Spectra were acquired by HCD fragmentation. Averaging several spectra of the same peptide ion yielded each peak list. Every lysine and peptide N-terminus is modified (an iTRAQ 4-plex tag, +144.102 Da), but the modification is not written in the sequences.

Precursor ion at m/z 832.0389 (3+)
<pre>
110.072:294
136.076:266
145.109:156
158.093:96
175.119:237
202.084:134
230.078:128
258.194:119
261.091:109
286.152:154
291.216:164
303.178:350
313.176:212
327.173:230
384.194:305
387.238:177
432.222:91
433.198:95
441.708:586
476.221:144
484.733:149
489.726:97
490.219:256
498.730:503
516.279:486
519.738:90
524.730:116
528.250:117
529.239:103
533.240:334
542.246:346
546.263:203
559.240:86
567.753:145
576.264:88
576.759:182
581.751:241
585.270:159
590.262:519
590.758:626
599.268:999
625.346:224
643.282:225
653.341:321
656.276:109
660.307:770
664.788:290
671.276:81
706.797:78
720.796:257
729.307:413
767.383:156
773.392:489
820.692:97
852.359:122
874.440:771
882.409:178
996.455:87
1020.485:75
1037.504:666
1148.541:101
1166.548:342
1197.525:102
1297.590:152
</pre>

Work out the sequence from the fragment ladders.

Since the precursor at m/z 832.0389 has charge 3+, its neutral mass is 2493.095 Da.

y ladder, read from the C-terminal end, beginning with water plus a proton (19.018):
y1 175.119: +156.101 = R
y2 303.178: +128.059 = Q
y3 432.222: +129.044 = E
y4 546.263: +114.041 = N
y5 660.307: +114.044 = N
y6 773.392: +113.085 = L/I
y7 874.440: +101.048 = T
y8 1037.504: +163.064 = Y
y9 1166.548: +129.044 = E
y10 1297.590: +131.042 = M
Whole peptide (MH+) minus the last y ion: 1196.51 = an unread stretch

b series, N-terminal residue first, counted from a proton (1.007):
b1 258.194: +257.187 = L/I with the terminal +144.10
b2 387.238: +129.044 = E
b3 516.279: +129.041 = E
b4 653.341: +137.062 = H
b5 767.383: +114.042 = N
b6 882.409: +115.026 = D
b7 996.455: +114.046 = N
b9 1197.525: +201.070 = a gap, perhaps N + S

Partial sequence: LEEHNDN[201.070]MEYTLNNEQR. Read L as L or I.

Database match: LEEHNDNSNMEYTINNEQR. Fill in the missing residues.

SN weighs 201.075, for the gap of 201.070.
Its calculated mass is 2493.095 Da, and the precursor gives 2493.095.

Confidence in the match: very high
Peak assignments: 110.072 (H immonium), 136.076 (Y immonium), 145.109 (tag ion), 158.093 (y1-NH3), 175.119 (y1), 202.084 (int(NS)), 230.078 (int(ND)), 258.194 (b1), 261.091 (int(ME)), 286.152 (y2-NH3), 303.178 (y2), 327.173 (b4²⁺), 384.194 (b5²⁺), 387.238 (b2), 432.222 (y3), 433.198 (b6-NH3²⁺), 441.708 (b6²⁺), 489.726 (b7-H2O²⁺), 490.219 (b7-NH3²⁺), 498.730 (b7²⁺), 516.279 (b3), 528.250 (y4-H2O), 529.239 (y4-NH3), 533.240 (b8-H2O²⁺), 542.246 (b8²⁺), 546.263 (y4), 590.262 (b9-H2O²⁺), 590.758 (b9-NH3²⁺), 599.268 (b9²⁺), 625.346 (a4), 643.282 (y5-NH3), 653.341 (b4), 656.276 (b10-NH3²⁺), 660.307 (y5), 664.788 (b10²⁺), 720.796 (b11-NH3²⁺), 729.307 (b11²⁺), 767.383 (b5), 773.392 (y6), 852.359 (b13-H2O²⁺), 874.440 (y7), 882.409 (b6), 996.455 (b7), 1020.485 (y8-NH3), 1037.504 (y8), 1148.541 (y9-H2O), 1166.548 (y9), 1197.525 (b9), 1297.590 (y10)